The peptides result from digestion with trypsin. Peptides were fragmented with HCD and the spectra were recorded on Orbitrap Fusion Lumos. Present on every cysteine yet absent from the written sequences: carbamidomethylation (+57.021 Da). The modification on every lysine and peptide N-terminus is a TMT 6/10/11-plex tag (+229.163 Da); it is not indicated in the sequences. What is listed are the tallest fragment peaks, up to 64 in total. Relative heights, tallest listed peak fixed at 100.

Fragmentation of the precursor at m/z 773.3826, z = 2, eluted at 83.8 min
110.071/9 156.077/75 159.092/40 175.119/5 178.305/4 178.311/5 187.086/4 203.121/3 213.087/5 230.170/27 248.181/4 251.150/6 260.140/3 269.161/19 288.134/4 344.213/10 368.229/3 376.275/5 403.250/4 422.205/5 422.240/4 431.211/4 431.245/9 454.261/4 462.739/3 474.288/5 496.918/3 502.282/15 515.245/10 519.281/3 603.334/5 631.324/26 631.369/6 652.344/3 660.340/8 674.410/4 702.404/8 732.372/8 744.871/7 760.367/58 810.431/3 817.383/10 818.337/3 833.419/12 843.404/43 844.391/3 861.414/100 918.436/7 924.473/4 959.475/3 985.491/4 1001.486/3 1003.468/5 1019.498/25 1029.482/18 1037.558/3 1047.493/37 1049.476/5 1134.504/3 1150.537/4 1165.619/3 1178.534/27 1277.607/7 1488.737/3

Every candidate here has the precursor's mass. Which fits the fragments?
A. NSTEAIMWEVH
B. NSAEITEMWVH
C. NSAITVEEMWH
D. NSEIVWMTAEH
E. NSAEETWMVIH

Chosen: E (NSAEETWMVIH).

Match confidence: 0.99
Explained peaks:
  110.07 imm(H)
  156.08 y1
  159.09 imm(W)
  230.17 whole tag
  251.15 y2-H2O
  260.14 int(TW-CO)
  269.16 y2
  288.13 int(TW)
  344.21 b1
  368.23 y3
  403.25 a2
  431.25 b2
  474.29 a3
  502.28 b3
  603.33 a4
  631.32 b4
  732.37 a5
  760.37 b5
  833.42 a6
  843.40 b6-H2O
  844.39 b6-NH3
  861.41 b6
  1019.50 a7
  1029.48 b7-H2O
  1047.49 b7
  1150.54 a8
  1178.53 b8
  1277.61 b9